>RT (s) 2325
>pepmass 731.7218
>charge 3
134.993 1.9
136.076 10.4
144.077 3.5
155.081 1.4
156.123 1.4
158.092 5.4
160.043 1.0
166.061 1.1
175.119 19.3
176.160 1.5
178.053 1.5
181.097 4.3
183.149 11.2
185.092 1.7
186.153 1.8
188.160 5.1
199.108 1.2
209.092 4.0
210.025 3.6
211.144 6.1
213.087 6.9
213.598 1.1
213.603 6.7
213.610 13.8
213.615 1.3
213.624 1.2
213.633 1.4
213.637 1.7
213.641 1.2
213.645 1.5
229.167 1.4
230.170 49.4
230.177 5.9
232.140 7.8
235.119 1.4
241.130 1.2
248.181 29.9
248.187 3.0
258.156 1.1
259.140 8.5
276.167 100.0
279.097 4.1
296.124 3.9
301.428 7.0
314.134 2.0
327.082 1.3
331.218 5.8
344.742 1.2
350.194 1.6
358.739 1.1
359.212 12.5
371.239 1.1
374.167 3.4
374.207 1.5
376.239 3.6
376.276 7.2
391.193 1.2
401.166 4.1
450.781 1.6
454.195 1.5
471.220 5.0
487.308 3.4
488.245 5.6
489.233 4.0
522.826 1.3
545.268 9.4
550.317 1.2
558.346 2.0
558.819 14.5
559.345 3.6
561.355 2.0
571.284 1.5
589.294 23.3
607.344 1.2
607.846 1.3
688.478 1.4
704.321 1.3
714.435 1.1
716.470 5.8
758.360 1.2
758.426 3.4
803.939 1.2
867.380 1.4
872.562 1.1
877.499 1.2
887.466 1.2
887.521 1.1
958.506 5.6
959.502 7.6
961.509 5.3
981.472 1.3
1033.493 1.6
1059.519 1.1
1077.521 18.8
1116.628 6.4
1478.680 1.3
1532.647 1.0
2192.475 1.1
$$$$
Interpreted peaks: 175.119 [y1+ +R], 276.167 [y2+ +T], 391.193 [y3+ +D], 488.245 [y4+ +P], 589.294 [y5+ +T], 704.321 [y6+ +D], 867.380 [y7+ +Y], 1077.521 [y9+ +PL], 359.212 [b1+ +[TMT6plex]-E], 716.470 [b2+ +K[TMT6plex]], 358.739 [b2++], 450.781 [b4++ +PS], 1116.628 [b6+ +TD], 558.819 [b6++], 607.344 [b7++ +P], 959.502 [b13++], 158.092 [y1-NH3+], 258.156 [y2-H2O+], 259.140 [y2-NH3+], 374.167 [y3-NH3+], 471.220 [y4-NH3+], 571.284 [y5-H2O+], 1059.519 [y9-H2O+], 331.218 [a1+], 688.478 [a2+], 181.097 [int. TP-H2O], 183.149 [int. PL-CO], 185.092 [int. PS], 199.108 [int. TP], 211.144 [int. PL], 213.087 [int. DP], 279.097 [int. YD], 296.124 [int. TDP-H2O], 314.134 [int. TDP], 374.207 [int. PLY], 401.166 [int. PSTD], 489.233 [int. DPLY], 136.076 [immonium Y], 230.170 [whole tag], 607.846 [b7++ M+1]
Peptide: [TMT6plex]-EK[TMT6plex]PSTDPLYDTPDTR
Confidence in the match: 0.99
PTMs: a TMT 6/10/11-plex tag on the N-terminus and a TMT 6/10/11-plex tag on K2
Chemical formula: C90[13C]8H155N21[15N]2O33
Theoretical neutral mass: 2192.1367 Da
Mass error: +3.1 ppm
Explained intensity: 67%
Bonds covered: 12 of 14
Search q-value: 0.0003
Source protein: Ras and Rab interactor 1 (Rin1, Q921Q7)
Organism: Mus musculus
Measured neutral mass: 2192.144 Da
Residues the ladder does not order: P3-S4, T5-D6

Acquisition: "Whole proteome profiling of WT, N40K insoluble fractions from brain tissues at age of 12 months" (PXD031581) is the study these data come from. The analysed material came from Mus musculus. Experimental condition: run type: fraction series; material: hippocampus; time: 12 months of age; extract: RIPA-insoluble fraction (8 M urea, 2% SDS); tmt mix: wild type and N40K transgenic; fraction: 32. Digestion enzyme: trypsin. The spectra come from Q Exactive HF, and fragmentation was by HCD.